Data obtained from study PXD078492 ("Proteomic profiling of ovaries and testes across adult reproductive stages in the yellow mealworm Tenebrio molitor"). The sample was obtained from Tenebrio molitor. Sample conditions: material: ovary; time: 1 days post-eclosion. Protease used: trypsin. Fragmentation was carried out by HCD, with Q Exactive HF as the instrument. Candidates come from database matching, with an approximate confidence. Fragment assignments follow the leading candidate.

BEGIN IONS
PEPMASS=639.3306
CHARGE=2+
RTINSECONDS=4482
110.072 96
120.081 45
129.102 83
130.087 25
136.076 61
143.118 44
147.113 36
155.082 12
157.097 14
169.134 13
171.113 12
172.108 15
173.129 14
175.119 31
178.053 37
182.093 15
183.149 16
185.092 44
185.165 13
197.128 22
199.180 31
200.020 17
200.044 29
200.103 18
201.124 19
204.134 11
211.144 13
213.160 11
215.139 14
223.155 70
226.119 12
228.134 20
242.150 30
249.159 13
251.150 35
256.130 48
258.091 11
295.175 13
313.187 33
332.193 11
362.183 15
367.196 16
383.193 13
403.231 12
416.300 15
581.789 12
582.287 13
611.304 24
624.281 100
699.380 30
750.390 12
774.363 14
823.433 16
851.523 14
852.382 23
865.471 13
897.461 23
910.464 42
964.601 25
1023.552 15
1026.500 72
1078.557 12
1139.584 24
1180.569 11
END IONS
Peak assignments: y(1) at 147.11; y(2) at 204.13; y(3) at 367.20; y(5) at 624.28; y(9) at 1078.56; b(2) at 200.10; b(3) at 313.19; y(1)-18 at 129.10; y(1)-17 at 130.09; b(2)-18 at 182.09; b(3)-18 at 295.18; a(2) at 172.11; imm Y at 136.08
Peptide matches:
* QALILDPC[Carbamidomethyl]YGK - 99%
Molecular formula: C57H92N14O17S
Monoisotopic mass: 1276.6486 Da
Bonds covered: 6 of 10
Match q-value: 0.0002
Source protein: Protein-tyrosine-phosphatase (GEV33_009699, A0A8J6LBD8)
Taxon: Tenebrio molitor
Measured neutral mass: 1276.647 Da